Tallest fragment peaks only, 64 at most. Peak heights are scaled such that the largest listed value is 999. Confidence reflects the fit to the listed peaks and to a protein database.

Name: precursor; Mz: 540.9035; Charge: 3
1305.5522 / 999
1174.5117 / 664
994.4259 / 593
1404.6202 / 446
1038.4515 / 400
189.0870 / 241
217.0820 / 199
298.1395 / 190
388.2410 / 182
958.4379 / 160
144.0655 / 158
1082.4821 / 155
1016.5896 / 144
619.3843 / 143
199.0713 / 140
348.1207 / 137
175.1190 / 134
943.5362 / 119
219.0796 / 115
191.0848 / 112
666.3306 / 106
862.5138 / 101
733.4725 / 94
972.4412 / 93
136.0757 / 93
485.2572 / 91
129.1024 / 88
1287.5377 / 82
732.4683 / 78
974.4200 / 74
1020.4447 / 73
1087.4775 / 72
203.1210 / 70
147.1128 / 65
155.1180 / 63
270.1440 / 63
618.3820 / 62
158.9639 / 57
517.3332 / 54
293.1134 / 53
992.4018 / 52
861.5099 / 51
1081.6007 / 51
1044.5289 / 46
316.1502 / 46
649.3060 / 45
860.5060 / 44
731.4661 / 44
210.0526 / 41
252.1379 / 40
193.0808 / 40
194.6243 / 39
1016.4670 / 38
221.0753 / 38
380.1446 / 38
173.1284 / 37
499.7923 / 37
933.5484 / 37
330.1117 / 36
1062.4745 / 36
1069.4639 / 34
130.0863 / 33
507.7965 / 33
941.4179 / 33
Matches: {"DTVMSEYEYN(deam)GRR": 0.99}
Mods: deamidation on N10
Monoisotopic mass: 1619.6886 Da
Cleavages seen: 9 of 12
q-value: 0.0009
Protein match: DUF1512 domain-containing protein (NCAV_1076, A0A2K5ARH6)
Precursor neutral mass: 1619.689 Da
Order taken from the database: D1-T2, Y7-E8, G11-R12
Fragment assignments: 1305.5522 = y10; 1174.5117 = y9; 1404.6202 = y11; 189.0870 = a2; 217.0820 = b2; 298.1395 = b3-H2O; 388.2410 = y3; 958.4379 = y7; 199.0713 = b2-H2O; 348.1207 = MSE internal; 175.1190 = y1; 219.0796 = MS internal; 191.0848 = MS-CO internal; 666.3306 = y5; 136.0757 = immonium Y; 485.2572 = y4-H2O; 1287.5377 = y10-H2O; 1087.4775 = y8; 293.1134 = EY internal; 316.1502 = b3; 649.3060 = y5-NH3; 252.1379 = y4^2; 194.6243 = y3^2; 380.1446 = SEY internal; 330.1117 = MSE-H2O internal; 1069.4639 = y8-H2O; 941.4179 = y7-NH3

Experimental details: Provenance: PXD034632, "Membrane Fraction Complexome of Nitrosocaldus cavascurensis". The sample was sourced from Candidatus Nitrosocaldus cavascurensis. The study investigates the subunit composition of the archaeal ammonia monooxygenase (AMO) complex using blue-native PAGE complexome profiling of membrane protein complexes. This dataset covers the thermophilic ammonia-oxidizing archaeon Nitrosocaldus cavascurensis, grown as a bioreactor batch culture; selected gel bands from one membrane preparation were analysed by mass spectrometry. Recorded for this sample: material: cell membrane fraction; medium: freshwater medium with 1 mM ammonium chloride and 1 mM pyruvate; setting: bioreactor batch culture at 68 °C, pH 7.0; extract: n-dodecyl-beta-D-maltoside solubilized membrane proteins, blue-native PAGE gel bands. The peptides come from proteins digested with trypsin. Instrument | Q Exactive HF. Processing: isotope clusters collapsed and converted to charge 1; other peaks left as measured.